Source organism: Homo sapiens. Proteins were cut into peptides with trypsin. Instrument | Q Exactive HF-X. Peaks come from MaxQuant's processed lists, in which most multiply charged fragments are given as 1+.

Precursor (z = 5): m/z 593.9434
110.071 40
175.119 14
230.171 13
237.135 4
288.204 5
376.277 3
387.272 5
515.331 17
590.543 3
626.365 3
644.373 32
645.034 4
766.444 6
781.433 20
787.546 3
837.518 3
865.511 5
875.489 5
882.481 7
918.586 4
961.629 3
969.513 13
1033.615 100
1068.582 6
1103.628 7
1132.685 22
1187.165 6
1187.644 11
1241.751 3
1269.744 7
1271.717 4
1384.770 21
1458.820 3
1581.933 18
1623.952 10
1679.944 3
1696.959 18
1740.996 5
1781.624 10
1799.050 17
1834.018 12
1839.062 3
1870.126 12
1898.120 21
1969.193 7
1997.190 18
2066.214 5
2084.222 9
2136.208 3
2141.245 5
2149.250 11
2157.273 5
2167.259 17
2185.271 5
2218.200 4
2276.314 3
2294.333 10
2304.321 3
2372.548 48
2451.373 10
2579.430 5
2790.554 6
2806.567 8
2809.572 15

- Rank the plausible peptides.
  (+229.16)-TK(+229.16)VMDVHDGK(+229.16)VVSTHEQVLR
Confidence: 99%
Alternative assignments: n/a

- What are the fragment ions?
  110.071 [Imm-H], 175.119 [y1], 230.171 [cleaved tag], 237.135 [VH internal], 288.204 [y2], 387.272 [y3], 515.331 [y4], 590.543 [p-NH3^5], 626.365 [y5-H2O], 644.373 [y5], 645.034 [y15^3], 781.433 [y6], 787.546 [b3], 882.481 [y7], 918.586 [b4], 969.513 [y8], 1033.615 [b5], 1068.582 [y9], 1132.685 [b6], 1241.751 [a7], 1269.744 [b7], 1384.770 [b8], 1581.933 [y12], 1679.944 [y13-NH3], 1696.959 [y13], 1799.050 [b10], 1834.018 [y14], 1870.126 [a11], 1898.120 [b11], 1969.193 [a12], 1997.190 [b12], 2066.214 [b13-H2O], 2084.222 [b13], 2157.273 [a14], 2167.259 [b14-H2O], 2185.271 [b14], 2304.321 [b15-H2O], 2451.373 [b16], 2579.430 [b17]